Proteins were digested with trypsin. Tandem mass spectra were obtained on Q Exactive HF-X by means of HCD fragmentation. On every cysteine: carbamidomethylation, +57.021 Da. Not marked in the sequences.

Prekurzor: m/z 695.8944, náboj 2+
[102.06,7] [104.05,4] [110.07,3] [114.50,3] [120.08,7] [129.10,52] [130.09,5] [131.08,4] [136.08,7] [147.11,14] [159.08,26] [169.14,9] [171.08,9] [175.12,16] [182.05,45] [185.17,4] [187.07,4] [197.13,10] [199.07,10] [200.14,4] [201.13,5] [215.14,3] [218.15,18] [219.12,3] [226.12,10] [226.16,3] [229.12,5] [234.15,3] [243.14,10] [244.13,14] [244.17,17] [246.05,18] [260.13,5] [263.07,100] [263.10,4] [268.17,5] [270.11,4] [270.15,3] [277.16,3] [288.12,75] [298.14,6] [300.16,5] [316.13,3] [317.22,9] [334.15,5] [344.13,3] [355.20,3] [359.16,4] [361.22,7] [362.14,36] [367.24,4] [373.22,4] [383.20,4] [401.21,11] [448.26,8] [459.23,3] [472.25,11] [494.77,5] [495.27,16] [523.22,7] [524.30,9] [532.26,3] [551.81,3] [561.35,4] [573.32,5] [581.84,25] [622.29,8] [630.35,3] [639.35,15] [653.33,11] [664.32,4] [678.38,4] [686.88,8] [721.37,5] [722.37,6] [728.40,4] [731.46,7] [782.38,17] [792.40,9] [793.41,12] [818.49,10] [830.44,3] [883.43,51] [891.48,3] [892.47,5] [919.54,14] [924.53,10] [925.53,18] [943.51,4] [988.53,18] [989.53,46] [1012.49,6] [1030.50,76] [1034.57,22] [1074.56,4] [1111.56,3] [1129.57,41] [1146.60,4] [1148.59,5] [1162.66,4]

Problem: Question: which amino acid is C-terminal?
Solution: Lysine, i.e. K.

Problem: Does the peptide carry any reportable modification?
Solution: Modifications to report: none.

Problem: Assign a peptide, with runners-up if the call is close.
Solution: {"IDKDTSGLLMVAK": "confident, 99%"}

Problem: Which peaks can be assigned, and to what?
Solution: Imm-M 104.05, y1-H2O 129.10, y1-NH3 130.09, y1 147.11, y2-H2O 200.14, a2 201.13, y2 218.15, b2 229.12, y3 317.22, y4 448.26, b4 472.25, y5 561.35, y11++ 581.84, y12-H2O++ 630.35, y12++ 639.35, y7 731.46, y8 818.49, b8 830.44, y9 919.54, b9 943.51, y10 1034.57, b10 1074.56, y11 1162.66
Likely co-fragmented peptide: DM[Oxidation]VFTEEYSVR [z=2] - y1 175.12, b2 263.07, y3 361.22, b3 362.14, y5 653.33, y6 782.38, y7 883.43, y8 1030.50, y9 1129.57